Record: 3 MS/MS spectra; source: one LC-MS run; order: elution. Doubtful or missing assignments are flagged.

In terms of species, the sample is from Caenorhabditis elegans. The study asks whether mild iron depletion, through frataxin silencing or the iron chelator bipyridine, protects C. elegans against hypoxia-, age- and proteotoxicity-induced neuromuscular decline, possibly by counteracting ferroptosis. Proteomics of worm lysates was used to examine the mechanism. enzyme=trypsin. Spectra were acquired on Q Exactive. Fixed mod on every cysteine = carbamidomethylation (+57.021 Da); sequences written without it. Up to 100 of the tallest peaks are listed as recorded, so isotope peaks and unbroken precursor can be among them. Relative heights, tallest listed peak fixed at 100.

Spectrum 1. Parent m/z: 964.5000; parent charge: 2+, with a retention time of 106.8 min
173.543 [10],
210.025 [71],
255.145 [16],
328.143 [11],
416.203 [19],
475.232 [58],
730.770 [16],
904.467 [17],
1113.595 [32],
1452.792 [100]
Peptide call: SKGMAPELPEDLYHLVK with an M+1 precursor, uncertain
Precursor neutral mass: 1926.985 Da (M+1 peak)
Peak labels:
- 1452.79: y12
- 475.23: b5
- 1113.60: y9
- 255.15: b3-H2O

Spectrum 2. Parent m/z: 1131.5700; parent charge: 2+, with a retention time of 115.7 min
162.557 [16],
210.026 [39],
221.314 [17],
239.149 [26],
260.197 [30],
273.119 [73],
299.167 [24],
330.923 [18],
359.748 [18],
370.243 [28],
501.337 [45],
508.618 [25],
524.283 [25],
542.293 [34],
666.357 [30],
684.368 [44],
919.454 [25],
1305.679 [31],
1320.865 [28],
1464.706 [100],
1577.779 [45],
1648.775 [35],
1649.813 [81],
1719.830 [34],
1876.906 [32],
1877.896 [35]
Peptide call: SGQIGVAAICNGGGGSSGMVIQKL with an M+1 precursor, probable
Protein: Acetyl-CoA acetyltransferase homolog, mitochondrial (kat-1, Q22100)
Precursor neutral mass: 2261.125 Da (M+1 peak)
Peak labels:
- 273.12: b3
- 501.34: y4
- 1577.78: y16
- 684.37: b8
- 542.29: b6
- 260.20: y2
- 666.36: b8-H2O
- 370.24: y3-H2O
- 524.28: b6-H2O

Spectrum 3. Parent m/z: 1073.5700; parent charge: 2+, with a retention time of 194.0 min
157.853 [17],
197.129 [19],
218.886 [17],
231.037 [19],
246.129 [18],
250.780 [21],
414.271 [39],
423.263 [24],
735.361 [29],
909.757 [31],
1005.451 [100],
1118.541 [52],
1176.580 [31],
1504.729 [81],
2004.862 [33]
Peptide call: LTLEAICILLGENVGTDWK with an M+1 precursor, uncertain
Precursor neutral mass: 2145.125 Da (M+1 peak)
Peak labels:
- 1005.45: y9
- 1504.73: y13
- 1118.54: y10
- 197.13: b2-H2O